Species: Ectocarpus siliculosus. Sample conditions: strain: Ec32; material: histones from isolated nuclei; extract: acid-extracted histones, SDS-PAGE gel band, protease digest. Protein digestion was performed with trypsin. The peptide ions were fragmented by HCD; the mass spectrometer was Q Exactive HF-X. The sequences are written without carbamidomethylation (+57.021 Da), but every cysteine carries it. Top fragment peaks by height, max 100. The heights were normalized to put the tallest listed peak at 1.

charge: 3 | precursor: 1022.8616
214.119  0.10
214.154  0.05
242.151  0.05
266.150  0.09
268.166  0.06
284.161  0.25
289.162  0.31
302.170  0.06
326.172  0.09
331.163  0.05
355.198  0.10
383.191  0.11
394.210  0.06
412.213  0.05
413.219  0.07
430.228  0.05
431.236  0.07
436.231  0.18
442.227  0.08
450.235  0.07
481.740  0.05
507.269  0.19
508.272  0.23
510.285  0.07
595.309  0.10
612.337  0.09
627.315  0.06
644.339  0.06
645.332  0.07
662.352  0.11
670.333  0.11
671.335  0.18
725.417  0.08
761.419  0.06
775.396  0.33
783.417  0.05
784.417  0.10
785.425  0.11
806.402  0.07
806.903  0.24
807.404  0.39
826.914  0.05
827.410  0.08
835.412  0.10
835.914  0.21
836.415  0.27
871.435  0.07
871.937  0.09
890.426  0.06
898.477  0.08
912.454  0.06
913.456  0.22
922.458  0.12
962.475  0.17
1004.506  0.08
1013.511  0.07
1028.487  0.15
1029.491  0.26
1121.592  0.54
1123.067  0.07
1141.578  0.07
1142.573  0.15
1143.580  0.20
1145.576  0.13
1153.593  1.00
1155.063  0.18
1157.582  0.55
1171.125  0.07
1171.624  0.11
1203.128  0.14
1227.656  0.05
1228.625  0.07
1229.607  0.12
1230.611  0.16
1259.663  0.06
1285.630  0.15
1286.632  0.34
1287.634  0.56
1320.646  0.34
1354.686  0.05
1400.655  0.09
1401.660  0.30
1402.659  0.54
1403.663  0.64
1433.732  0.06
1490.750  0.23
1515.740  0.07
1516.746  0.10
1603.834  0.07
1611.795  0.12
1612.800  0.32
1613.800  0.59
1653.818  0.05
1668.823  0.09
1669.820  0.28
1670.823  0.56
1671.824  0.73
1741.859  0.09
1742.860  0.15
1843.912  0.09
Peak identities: 214.119 [b2], 431.236 [y3], 481.740 [y8++], 644.339 [b6-H2O], 645.332 [b6-NH3], 662.352 [b6], 761.419 [b7], 898.477 [y8-CH4SO], 962.475 [y8], 1121.592 [y20-CH4SO++], 1153.593 [y20++], 1171.125 [y21-CH4SO++], 1171.624 [y21-CH4SO++ iso1], 1203.128 [y21++], 1227.656 [y22-CH4SO++], 1259.663 [y22++]
Best match: VNFSTLVPPYRPFLSESGLPSM(ox)SLQQR (0.60); alternatively another sequence or form (0.40)
Likely also present: QIAELGIYPAVDPLDSTSR, charge 2, m/z 1023.03; its peaks: 242.151 [b2], 442.227 [b4], 450.235 [y4], 612.337 [b6], 725.417 [b7], 775.396 [y7], 890.426 [y8], 1157.582 [y11], 1320.646 [y12], 1433.732 [y13], 1490.750 [y14], 1603.834 [y15]